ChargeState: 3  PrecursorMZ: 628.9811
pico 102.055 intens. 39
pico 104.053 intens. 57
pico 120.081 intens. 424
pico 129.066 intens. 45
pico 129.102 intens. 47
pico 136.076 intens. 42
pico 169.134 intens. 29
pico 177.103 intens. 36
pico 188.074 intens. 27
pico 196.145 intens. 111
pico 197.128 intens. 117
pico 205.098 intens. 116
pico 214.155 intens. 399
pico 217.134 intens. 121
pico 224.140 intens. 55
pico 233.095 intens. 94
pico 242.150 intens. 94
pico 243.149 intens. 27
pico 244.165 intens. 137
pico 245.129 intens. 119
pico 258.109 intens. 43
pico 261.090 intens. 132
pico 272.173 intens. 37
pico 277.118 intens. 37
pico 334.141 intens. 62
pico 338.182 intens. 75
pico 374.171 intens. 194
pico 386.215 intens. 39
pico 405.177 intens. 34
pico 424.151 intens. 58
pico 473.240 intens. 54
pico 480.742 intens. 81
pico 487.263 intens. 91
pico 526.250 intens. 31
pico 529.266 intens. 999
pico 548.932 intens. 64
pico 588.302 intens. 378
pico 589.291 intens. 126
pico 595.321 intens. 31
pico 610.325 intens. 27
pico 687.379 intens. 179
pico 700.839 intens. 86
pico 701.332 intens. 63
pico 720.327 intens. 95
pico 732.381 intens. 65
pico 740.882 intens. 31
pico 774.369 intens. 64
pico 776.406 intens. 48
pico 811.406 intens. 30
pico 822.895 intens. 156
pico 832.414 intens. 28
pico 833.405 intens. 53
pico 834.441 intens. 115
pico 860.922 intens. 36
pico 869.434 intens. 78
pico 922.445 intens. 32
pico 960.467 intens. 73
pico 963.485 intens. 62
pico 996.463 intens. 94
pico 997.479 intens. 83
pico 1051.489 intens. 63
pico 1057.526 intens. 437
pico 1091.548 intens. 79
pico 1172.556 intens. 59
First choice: FGEAFNKQEFVTTNPR
Estimated confidence: 0.99
Mods: none | Molecular formula: C85H125N23O26 | Calculated mass: 1883.9166 Da | Explained intensity: 26% | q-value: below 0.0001 | From protein: Glycine--tRNA ligase (glyQS, F0RFH7) | Protein's organism: Cellulophaga lytica | Order not shown by the fragments: F5-N6, V11-T12, P15-R16
Fragment annotation: F immonium at 120.081 | y6 at 687.379 | b2 at 205.098 | y7 at 834.441 | y4 at 487.263 | y9 at 1091.548 | y15^2 at 869.434 | b9 at 1051.489 | y8 at 963.485 | b3 at 334.141 | y8-H2O^2 at 473.240 | y13^2 at 776.406 | internal GEA at 258.109 | E immonium at 102.055 | y3 at 386.215 | y2 at 272.173 | a2 at 177.103 | y15-NH3^2 at 860.922 | b4 at 405.177 | b8 at 922.445 | b9^2 at 526.250 | y12^2 at 740.882 | y14-NH3^2 at 832.414 | y10^2 at 610.325
Looks chimeric with: QIPFEVDPPMHKEYR/3 at m/z 629.32, with b2 at 242.150 | y2 at 338.182 | y4 at 595.321 | y5 at 732.381 | y7 at 960.467 | y8 at 1057.526 | y9 at 1172.556

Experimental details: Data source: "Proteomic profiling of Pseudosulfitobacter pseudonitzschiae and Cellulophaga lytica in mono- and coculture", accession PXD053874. Organisms in this study: Cellulophaga lytica and Pseudosulfitobacter pseudonitzschiae. Proteolysis: trypsin. The spectra come from Orbitrap Exploris 480, and fragmentation was by HCD.